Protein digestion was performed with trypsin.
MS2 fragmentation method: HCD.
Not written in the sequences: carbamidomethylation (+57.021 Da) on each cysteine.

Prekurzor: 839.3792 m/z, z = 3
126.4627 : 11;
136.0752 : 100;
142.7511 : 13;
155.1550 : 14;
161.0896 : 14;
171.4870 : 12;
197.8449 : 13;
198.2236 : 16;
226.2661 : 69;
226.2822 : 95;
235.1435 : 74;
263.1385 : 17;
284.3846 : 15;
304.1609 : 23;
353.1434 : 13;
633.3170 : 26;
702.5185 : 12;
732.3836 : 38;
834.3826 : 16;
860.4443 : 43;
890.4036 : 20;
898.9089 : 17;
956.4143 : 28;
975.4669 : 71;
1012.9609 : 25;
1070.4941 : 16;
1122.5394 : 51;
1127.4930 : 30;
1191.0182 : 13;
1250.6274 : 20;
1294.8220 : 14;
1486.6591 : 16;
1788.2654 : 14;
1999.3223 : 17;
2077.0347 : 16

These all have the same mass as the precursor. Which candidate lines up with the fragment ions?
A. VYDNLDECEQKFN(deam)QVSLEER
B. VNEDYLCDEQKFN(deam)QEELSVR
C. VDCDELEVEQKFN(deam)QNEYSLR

A fits best.

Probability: 0.98
Fragment assignments: 136.0752 is imm(Y) | 235.1435 is a(2) | 263.1385 is b(2) | 304.1609 is y(2) | 633.3170 is y(5) | 732.3836 is y(6) | 834.3826 is y(13)++ | 860.4443 is y(7) | 890.4036 is y(14)-NH3++ | 898.9089 is y(14)++ | 956.4143 is y(15)++ | 975.4669 is y(8) | 1012.9609 is y(16)++ | 1122.5394 is y(9) | 1127.4930 is y(18)++ | 1250.6274 is y(10)